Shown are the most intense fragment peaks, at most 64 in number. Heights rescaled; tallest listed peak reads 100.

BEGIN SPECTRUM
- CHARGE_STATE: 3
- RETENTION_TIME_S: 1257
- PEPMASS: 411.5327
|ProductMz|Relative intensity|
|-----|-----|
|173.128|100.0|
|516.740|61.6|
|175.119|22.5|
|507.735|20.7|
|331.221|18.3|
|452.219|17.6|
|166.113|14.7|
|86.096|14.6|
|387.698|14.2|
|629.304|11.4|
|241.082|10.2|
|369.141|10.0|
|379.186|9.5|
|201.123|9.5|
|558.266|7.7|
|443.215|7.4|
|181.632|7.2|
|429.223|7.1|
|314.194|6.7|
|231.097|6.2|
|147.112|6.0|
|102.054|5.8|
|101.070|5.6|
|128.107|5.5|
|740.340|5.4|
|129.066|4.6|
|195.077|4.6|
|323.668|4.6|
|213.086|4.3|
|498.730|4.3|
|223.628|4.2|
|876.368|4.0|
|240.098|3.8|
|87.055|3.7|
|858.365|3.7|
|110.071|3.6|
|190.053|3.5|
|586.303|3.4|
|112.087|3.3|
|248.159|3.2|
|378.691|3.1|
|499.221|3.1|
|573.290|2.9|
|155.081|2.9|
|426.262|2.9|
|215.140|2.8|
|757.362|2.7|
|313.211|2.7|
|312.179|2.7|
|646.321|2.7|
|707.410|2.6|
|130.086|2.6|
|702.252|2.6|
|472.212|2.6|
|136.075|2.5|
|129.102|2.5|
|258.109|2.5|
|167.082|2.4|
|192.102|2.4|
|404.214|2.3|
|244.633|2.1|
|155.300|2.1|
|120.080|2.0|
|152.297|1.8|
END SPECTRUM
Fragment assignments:
173.13: a2
516.74: y8++
175.12: y1
507.74: y8-H2O++
331.22: y2
452.22: y7++
166.11: y2++
86.10: imm L/I
387.70: y6++
629.30: y5-NH3
379.19: y6-NH3++
201.12: b2
558.27: y4-NH3
443.22: y7-H2O++
429.22: y3-NH3
314.19: y2-NH3
102.05: imm E
101.07: imm Q
323.67: y5++
223.63: y3++
240.10: internal-EQ-H2O
112.09: imm R-NH3
378.69: y6-H2O++
573.29: y9++
757.36: y6-NH3
313.21: y2-H2O
646.32: y5
258.11: internal-EQ
Candidate: SLEEQAEDRR - 0.99
Mods: none; Elemental formula: C48H81N17O21; Bond coverage: 8 of 9; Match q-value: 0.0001

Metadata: organism=Arabidopsis thaliana. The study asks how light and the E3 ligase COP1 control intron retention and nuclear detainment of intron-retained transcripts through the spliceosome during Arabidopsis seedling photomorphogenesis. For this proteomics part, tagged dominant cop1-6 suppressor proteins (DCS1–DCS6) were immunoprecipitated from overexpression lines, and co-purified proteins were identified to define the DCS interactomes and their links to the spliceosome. The sample: genotype: DCS2 overexpression (YFP tag); treatment: immunoprecipitation bait DCS2 (YFP tag). The protein sample was treated with trypsin for digestion. Mass spectrometer Orbitrap Fusion, fragmentation HCD.